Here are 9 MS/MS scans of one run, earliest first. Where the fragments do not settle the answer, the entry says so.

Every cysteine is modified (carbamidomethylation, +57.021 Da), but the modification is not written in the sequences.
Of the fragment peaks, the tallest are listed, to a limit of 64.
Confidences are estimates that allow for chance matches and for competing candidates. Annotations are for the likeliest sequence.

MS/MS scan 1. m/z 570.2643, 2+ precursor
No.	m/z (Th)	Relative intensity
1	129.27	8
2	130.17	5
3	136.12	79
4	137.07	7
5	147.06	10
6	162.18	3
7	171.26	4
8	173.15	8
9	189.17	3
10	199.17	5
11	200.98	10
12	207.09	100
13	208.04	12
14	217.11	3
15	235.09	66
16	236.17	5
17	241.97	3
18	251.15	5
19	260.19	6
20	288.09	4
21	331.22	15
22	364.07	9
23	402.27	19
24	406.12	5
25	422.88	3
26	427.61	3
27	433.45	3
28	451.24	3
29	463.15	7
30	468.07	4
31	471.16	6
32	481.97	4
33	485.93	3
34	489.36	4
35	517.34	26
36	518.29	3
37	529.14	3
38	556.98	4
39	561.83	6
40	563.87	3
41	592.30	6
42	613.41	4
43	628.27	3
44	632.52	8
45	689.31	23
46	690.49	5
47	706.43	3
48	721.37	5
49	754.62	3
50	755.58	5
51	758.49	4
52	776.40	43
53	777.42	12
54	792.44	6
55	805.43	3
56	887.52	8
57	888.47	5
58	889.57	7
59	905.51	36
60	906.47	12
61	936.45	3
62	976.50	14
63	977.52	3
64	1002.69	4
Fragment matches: [(207.09, "a2"), (235.09, "b2"), (776.40, "y8"), (905.51, "y9"), (517.34, "y5"), (689.31, "y7"), (402.27, "y4"), (331.22, "y3"), (976.50, "y10"), (906.47, "y9 isotope"), (777.42, "y8 isotope"), (147.06, "y1"), (364.07, "b3"), (260.19, "y2"), (690.49, "y7 isotope"), (518.29, "y5 isotope"), (977.52, "y10 isotope"), (451.24, "b4"), (217.11, "b2-H2O")]
Possible sequences:
1) YAESGDN[Deamidated]AALK [99%]

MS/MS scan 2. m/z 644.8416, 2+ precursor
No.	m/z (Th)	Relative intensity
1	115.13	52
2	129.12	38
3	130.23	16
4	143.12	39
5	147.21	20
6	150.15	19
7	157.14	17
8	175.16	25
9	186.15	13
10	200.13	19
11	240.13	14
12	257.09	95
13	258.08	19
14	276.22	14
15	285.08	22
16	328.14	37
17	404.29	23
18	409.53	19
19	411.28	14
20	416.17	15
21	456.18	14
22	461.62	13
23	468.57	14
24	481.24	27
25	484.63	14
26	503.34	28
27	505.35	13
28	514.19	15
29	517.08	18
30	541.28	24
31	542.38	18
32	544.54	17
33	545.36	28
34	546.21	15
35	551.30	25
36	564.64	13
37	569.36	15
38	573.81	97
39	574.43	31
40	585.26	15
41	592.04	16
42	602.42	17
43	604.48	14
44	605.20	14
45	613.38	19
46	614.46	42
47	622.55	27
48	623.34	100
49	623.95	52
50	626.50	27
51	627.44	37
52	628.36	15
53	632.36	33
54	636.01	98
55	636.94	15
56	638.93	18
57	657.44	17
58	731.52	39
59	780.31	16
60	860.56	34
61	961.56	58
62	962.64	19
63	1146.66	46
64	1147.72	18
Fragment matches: [(636.01, "precursor-H2O 2+"), (573.81, "y11 2+"), (257.09, "b3"), (961.56, "y8"), (115.13, "a1"), (1146.66, "y11"), (143.12, "b1"), (731.52, "y6"), (129.12, "y1-H2O"), (328.14, "b4"), (860.56, "y7"), (632.36, "y5"), (545.36, "y10 2+"), (503.34, "y4"), (404.29, "y3"), (147.21, "y1"), (200.13, "b2"), (962.64, "y8 isotope"), (517.08, "y9 2+"), (1147.72, "y11 isotope"), (657.44, "b7"), (276.22, "y2"), (411.28, "b5-H2O")]
Possible sequences:
1) [Carbamyl]-VGGATEVEVKEK [90%]

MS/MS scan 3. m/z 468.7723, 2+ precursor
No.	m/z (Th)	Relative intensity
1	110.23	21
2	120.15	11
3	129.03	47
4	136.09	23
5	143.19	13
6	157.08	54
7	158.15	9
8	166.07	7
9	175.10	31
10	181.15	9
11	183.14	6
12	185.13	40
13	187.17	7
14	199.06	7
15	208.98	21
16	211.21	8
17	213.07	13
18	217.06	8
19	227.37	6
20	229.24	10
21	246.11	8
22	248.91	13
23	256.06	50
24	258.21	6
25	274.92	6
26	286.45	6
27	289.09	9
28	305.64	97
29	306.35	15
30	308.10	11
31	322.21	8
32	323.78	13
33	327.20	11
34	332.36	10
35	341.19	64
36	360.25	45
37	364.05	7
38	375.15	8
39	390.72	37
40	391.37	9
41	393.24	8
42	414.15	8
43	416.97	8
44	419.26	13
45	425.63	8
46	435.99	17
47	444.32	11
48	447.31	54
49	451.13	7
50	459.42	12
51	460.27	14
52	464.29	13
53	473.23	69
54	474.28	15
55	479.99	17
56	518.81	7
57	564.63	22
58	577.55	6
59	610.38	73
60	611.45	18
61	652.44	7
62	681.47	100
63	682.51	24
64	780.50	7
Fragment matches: [(681.47, "y6"), (305.64, "y5 2+"), (610.38, "y5"), (473.23, "y4"), (341.19, "y6 2+"), (157.08, "b1"), (256.06, "b2"), (129.03, "a1"), (360.25, "y3"), (390.72, "y7 2+"), (175.10, "y1"), (682.51, "y6 isotope"), (110.23, "imm H"), (611.45, "y5 isotope"), (474.28, "y4 isotope"), (464.29, "b4"), (327.20, "b3"), (289.09, "y2"), (780.50, "y7")]
Possible sequences:
1) [Carbamyl]-LVAHLANR [85%]

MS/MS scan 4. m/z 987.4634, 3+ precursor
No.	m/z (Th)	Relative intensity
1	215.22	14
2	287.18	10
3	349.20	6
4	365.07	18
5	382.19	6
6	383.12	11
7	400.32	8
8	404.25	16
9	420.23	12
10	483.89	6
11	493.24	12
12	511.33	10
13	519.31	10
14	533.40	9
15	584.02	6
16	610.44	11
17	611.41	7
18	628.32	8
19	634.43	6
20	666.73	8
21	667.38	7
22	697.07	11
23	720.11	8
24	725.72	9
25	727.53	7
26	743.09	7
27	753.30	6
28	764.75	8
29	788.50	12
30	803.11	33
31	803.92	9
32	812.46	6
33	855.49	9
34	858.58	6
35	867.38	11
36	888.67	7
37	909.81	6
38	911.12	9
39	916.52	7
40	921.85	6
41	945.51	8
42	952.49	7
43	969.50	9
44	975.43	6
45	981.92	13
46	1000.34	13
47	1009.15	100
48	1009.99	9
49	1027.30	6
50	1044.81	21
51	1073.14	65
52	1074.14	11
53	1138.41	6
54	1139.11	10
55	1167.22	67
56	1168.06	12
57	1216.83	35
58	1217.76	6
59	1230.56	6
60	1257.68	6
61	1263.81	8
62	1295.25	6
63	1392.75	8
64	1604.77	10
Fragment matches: [(1009.15, "y19 2+"), (1167.22, "y23 2+"), (1073.14, "y21 2+"), (1216.83, "y24 2+"), (803.11, "y15 2+"), (1044.81, "y20 2+"), (404.25, "y4"), (215.22, "a2"), (788.50, "y8 or a8"), (697.07, "y13 2+ or y20 3+"), (610.44, "b6-H2O"), (867.38, "y16 2+"), (511.33, "b5-H2O"), (1604.77, "y15"), (519.31, "y5"), (855.49, "b9-H2O"), (911.12, "y17 2+"), (1392.75, "y13"), (628.32, "b6"), (727.53, "b15 2+"), (667.38, "b7-H2O"), (916.52, "y9"), (634.43, "y6"), (858.58, "y16-H2O 2+")]
Possible sequences:
1) ELGTQVGMGAPVSEPDYGQQKGPN[Deamidated]DTAGR [98%]

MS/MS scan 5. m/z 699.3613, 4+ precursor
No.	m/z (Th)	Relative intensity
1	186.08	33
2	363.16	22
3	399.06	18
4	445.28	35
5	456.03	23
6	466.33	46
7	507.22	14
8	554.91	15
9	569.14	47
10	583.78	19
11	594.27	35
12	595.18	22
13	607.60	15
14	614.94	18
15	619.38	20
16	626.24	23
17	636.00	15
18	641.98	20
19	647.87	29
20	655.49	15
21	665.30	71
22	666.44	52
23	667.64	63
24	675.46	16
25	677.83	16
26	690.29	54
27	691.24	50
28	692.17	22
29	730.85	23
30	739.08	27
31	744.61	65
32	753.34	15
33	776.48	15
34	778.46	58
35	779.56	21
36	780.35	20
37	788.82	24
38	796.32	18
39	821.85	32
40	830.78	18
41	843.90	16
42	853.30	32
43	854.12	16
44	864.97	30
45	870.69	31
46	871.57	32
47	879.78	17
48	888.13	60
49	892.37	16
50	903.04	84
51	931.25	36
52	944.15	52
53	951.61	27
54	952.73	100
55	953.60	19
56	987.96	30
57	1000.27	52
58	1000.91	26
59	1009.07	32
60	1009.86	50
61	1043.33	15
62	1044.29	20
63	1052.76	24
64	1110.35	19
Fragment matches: [(952.73, "b17 2+"), (903.04, "b16 2+"), (665.30, "y5"), (778.46, "y6"), (1000.27, "y17 2+"), (466.33, "y3"), (594.27, "y4"), (853.30, "b15 2+"), (1009.07, "b18 2+"), (951.61, "y16 2+"), (363.16, "b3-NH3 or b6 2+"), (779.56, "y6 isotope"), (796.32, "b7")]
Possible sequences:
1) [Carbamyl]-KHASEEAPQDGQLRDVVIIAQYQR [45%]

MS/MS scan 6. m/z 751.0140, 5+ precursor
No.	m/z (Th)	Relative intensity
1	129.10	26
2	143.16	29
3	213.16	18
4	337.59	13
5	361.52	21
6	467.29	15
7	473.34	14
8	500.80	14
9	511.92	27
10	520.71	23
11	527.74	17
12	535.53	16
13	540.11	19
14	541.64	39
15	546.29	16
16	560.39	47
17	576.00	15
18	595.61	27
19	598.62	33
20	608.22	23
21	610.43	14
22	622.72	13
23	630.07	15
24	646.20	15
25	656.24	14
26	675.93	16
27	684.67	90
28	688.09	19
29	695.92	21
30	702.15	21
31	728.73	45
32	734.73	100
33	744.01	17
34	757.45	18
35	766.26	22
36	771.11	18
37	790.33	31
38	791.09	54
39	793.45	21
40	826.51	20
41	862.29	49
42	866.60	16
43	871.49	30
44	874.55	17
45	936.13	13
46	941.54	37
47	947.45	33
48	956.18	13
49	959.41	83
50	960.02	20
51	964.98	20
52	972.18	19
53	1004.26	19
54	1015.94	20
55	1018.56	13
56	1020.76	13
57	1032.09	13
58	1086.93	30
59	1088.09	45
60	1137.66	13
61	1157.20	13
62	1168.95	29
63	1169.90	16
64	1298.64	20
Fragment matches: [(734.73, "y14 2+"), (791.09, "y15 2+"), (862.29, "y25 3+ or y17 2+"), (541.64, "y10 2+"), (871.49, "y8"), (143.16, "b2"), (129.10, "y1-H2O"), (826.51, "y16 2+"), (757.45, "y7-NH3")]
Possible sequences:
1) AASGTKPNALQQPLKPSPELAAIVGDN[Deamidated]PLPRGEVVSK [45%]
2) AASGTKPN[Deamidated]ALQQPLKPSPELAAIVGDNPLPRGEVVSK [15%]
Positional isomers that this scan does not fully resolve.

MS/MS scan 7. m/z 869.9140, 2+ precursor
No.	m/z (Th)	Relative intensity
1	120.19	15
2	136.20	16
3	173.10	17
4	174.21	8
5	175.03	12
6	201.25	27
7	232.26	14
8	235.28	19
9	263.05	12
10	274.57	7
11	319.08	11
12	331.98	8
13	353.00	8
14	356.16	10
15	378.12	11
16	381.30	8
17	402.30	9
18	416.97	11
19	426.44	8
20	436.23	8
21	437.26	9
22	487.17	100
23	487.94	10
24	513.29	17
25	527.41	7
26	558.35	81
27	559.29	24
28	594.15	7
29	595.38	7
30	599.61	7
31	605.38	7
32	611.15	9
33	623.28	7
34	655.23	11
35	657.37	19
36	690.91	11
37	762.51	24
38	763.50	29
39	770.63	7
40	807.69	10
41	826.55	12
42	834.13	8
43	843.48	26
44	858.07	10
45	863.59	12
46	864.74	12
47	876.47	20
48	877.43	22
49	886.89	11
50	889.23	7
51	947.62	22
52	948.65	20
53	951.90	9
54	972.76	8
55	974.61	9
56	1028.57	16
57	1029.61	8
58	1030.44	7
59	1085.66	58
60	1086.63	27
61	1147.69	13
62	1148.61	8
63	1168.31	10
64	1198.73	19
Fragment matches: [(487.17, "y5"), (558.35, "y6"), (1085.66, "y11"), (1086.63, "y11 isotope"), (843.48, "y8"), (559.29, "y6 isotope"), (1198.73, "y12"), (657.37, "y7"), (513.29, "a4"), (1028.57, "y10"), (120.19, "imm F"), (232.26, "y2"), (175.03, "y1"), (319.08, "y3"), (1029.61, "y10 isotope")]
Possible sequences:
1) YDN[Deamidated]FIGGQWVAPASGR [95%]

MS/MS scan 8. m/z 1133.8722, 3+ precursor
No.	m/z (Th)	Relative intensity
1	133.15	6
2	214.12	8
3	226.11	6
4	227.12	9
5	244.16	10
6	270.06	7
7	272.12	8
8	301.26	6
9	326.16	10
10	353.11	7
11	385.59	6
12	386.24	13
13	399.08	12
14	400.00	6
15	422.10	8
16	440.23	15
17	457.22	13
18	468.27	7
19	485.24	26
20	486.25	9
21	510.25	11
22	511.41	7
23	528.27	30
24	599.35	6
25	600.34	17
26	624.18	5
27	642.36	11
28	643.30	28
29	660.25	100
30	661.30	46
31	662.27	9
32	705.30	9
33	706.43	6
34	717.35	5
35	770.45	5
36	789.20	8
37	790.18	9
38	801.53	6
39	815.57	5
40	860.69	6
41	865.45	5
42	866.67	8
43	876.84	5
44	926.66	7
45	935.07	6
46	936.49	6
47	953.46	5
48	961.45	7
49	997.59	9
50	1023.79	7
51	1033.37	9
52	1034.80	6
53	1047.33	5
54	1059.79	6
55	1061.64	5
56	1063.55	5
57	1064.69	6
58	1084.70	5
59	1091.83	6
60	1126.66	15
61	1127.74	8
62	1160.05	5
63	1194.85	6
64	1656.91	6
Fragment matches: [(660.25, "y6"), (661.30, "y6 isotope"), (643.30, "y6-NH3"), (485.24, "b5"), (386.24, "b4"), (457.22, "a5"), (244.16, "a3"), (486.25, "b5 isotope"), (1033.37, "y9-H2O"), (272.12, "b3"), (789.20, "y7"), (961.45, "y18 2+"), (468.27, "b5-NH3"), (133.15, "y1"), (865.45, "b9-H2O"), (770.45, "b8"), (717.35, "y12 2+"), (1061.64, "b22 2+")]
Possible sequences:
1) DGVNVPSTIEAPTPVASAASTRPEVYEPGDEEN picked at isotope +1 [90%]

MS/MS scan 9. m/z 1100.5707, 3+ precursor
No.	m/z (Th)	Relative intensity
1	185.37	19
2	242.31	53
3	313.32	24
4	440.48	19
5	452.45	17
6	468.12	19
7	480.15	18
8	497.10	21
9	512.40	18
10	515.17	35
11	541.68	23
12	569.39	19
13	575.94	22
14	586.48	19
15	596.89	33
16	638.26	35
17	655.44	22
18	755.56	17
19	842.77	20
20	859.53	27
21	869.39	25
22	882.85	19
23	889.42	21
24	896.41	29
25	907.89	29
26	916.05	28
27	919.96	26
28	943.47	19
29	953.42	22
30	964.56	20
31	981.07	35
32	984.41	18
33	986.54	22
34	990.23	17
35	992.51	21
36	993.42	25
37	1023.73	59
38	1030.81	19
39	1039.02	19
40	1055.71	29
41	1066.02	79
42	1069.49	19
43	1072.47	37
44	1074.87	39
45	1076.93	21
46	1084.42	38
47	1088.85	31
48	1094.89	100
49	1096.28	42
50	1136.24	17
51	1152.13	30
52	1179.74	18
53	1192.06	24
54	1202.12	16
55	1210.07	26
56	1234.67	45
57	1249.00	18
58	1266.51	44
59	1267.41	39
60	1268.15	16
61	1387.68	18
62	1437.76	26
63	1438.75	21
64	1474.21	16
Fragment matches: nothing assigned
Possible sequences: unidentified

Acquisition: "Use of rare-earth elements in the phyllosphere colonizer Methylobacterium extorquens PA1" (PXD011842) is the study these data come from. The sample was obtained from Methylorubrum extorquens PA1. Recorded for this sample: strain: PA1; material: bacterial cells; setting: in planta (Arabidopsis thaliana phyllosphere). Digest: trypsin. The instrument in this experiment was Orbitrap Fusion; ions were fragmented by HCD. Fragment masses are of low resolution, good to about 0.5 m/z.